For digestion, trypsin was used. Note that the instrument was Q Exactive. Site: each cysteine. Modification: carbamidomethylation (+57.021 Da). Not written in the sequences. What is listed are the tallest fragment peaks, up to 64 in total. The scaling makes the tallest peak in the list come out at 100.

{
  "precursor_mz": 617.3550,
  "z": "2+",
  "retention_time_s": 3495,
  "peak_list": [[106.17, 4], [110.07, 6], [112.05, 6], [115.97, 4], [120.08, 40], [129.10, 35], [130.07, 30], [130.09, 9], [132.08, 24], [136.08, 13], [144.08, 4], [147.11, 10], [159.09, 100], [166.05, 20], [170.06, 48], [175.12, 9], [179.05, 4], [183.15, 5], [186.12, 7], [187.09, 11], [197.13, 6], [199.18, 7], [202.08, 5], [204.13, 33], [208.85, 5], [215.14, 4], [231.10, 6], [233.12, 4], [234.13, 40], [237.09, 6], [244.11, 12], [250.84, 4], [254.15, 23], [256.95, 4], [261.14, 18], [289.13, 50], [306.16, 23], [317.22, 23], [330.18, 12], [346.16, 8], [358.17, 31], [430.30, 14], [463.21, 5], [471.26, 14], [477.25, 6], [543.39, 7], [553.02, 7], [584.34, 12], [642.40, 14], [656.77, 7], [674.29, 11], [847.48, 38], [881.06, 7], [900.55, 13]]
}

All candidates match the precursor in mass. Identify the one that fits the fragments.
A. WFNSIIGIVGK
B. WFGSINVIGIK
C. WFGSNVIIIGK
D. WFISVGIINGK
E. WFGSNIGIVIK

Chosen: C (WFGSNVIIIGK).

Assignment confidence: 99%
Fragment annotation:
147.11	y(1)
204.13	y(2)
317.22	y(3)
430.30	y(4)
543.39	y(5)
900.55	y(9)
129.10	y(1)-H2O
130.09	y(1)-NH3
186.12	y(2)-H2O
674.29	b(6)-NH3
306.16	a(2)
358.17	internal GSNV
120.08	immonium F
159.09	immonium W